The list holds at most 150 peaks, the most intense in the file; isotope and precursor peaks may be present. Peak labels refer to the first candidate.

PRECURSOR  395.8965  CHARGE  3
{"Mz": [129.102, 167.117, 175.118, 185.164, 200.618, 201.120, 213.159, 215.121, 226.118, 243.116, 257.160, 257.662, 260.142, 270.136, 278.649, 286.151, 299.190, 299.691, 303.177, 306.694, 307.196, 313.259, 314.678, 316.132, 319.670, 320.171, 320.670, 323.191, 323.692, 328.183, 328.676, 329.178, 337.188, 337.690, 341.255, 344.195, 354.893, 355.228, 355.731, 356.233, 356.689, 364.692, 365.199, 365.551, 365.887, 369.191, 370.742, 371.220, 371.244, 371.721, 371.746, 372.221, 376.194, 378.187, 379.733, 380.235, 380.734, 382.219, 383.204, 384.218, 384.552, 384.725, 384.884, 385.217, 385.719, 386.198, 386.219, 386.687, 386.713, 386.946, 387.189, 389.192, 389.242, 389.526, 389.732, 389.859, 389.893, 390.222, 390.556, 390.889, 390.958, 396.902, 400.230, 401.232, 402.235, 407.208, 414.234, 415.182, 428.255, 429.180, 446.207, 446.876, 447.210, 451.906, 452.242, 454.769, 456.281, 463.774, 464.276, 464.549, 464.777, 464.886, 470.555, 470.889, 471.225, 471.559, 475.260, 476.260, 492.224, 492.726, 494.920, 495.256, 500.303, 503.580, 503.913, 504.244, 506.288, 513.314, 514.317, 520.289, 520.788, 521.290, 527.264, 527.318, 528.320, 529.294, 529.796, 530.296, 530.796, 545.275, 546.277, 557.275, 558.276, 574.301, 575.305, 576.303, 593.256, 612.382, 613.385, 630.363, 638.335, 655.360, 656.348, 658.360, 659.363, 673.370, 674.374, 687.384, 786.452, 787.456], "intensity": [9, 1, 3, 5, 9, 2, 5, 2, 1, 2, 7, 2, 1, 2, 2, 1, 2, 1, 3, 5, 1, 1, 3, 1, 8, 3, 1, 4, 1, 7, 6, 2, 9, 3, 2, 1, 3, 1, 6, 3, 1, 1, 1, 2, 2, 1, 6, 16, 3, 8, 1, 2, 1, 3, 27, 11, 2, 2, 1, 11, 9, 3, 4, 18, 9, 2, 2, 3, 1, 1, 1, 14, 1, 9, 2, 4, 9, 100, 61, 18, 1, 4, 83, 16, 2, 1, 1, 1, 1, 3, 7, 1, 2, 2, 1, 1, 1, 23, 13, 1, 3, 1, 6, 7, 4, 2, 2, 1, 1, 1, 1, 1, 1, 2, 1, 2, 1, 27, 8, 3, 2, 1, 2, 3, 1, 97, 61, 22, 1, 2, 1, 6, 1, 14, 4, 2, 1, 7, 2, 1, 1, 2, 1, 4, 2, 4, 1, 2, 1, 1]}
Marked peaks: y1 (175.118), int(VL-CO) (185.164), y3++ (200.618), y3++ 13C (201.120), int(VL) (213.159), int(PQ) (226.118), b2-NH3 (243.116), y4++ (257.160), y4++ 13C (257.662), b2 (260.142), b5-H2O++ (278.649), y2-NH3 (286.151), y2 (303.177), y5++ (306.694), y5++ 13C (307.196), b6-H2O++ (328.183), b6-NH3++ (328.676), b6-NH3++ 13C (329.178), b6++ (337.188), b6++ 13C (337.690), int(KVL) (341.255), y6++ (370.742), y6++ 13C (371.244), y6++ 13C2 (371.746), y3-H2O (382.219), y3-NH3 (383.204), b7-H2O++ (384.725), b7-NH3++ (385.217), b7-NH3++ 13C (385.719), b7-NH3++ 13C2 (386.219), prec-H2O+++ (389.893), prec-NH3+++ (390.222), prec-NH3+++ 13C (390.556), prec-NH3+++ 13C2 (390.889), y3 (400.230), y3 13C (401.232), y3 13C2 (402.235), int(ADKV) (414.234), y7++ (428.255), b4-NH3 (429.180), b4 (446.207), b4 13C (447.210), y8-H2O++ (454.769), int(DKVL) (456.281), y8++ (463.774), y8++ 13C (464.276), y8++ 13C2 (464.777), b9++ (506.288), y4 (513.314), y4 13C (514.317), y9-H2O++ (520.289), y9-H2O++ 13C (520.788), y9-H2O++ 13C2 (521.290), y9++ (529.294), y9++ 13C (529.796), y9++ 13C2 (530.296), y9++ 13C3 (530.796), b5-NH3 (557.275), b5-NH3 13C (558.276), b5 (574.301), b5 13C (575.305), b5 13C2 (576.303), y5 (612.382), y5 13C (613.385), b6-H2O (655.360), b6-NH3 (656.348), b6 (673.370), b6 13C (674.374), b7 (786.452), b7 13C (787.456)
Assignment: KMADKVLPQR
Confidence in the match: 0.99
Elemental formula: C51H92N16O14S
Monoisotopic mass: 1184.6700 Da
Error: -1.9 ppm
Intensity explained: 74%
Bond coverage: 9 of 9
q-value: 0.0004
Species: Mus musculus
Precursor neutral mass: 1184.668 Da

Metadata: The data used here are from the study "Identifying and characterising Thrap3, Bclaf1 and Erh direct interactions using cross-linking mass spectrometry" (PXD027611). Taxonomy: Mus musculus. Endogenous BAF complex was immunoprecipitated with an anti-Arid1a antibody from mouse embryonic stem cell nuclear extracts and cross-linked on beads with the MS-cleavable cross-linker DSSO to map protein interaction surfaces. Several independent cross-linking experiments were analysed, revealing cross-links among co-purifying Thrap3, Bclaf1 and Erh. The sample: strain: mouse embryonic stem cells; material: nuclear extract; treatment: DSSO cross-linking; extract: anti-ARID1A immunoprecipitation, high-pH reversed-phase fractionated. Protease used: trypsin. Instrument used: Orbitrap Fusion Lumos. Fragmentation used: CID.